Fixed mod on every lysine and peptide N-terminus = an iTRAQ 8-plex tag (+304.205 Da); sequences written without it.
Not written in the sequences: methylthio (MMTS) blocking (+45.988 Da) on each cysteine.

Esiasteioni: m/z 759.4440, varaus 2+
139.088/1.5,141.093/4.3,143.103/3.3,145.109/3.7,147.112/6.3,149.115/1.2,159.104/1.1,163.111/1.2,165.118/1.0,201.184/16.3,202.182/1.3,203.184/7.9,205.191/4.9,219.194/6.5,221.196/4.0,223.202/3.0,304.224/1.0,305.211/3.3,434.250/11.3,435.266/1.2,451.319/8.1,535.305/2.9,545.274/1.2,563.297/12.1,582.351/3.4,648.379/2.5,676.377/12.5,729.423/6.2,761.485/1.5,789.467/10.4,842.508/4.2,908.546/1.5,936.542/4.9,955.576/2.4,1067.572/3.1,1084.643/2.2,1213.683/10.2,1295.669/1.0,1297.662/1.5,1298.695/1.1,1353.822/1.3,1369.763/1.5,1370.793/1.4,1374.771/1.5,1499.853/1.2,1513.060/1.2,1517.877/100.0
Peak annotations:
cleaved tag	305.211
b1	434.250
y1	451.319
a2	535.305
b2	563.297
y2	582.351
a3	648.379
b3	676.377
y3	729.423
b4	789.467
y4	842.508
b5	936.542
b6	1067.572
y6	1084.643
precursor	1517.877
Best match: EELLFMK
Probability correct: 99%
Competing matches: n/a
Modified residues: only the fixed ones | Formula: C56[13C]14H116N14[15N]2O18S | Theoretical neutral mass: 1516.8785 Da | Precursor error: -3.3 ppm | Intensity explained: 66% | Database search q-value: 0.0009 | From protein: Keratin, type I cytoskeletal 18 (KRT18, P05783) | Species: Homo sapiens

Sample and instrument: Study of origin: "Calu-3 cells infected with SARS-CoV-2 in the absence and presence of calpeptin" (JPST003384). Organism: Homo sapiens. The sample: strain: Calu-3; material: cells. The protease here was trypsin. Instrument used: TripleTOF 5600.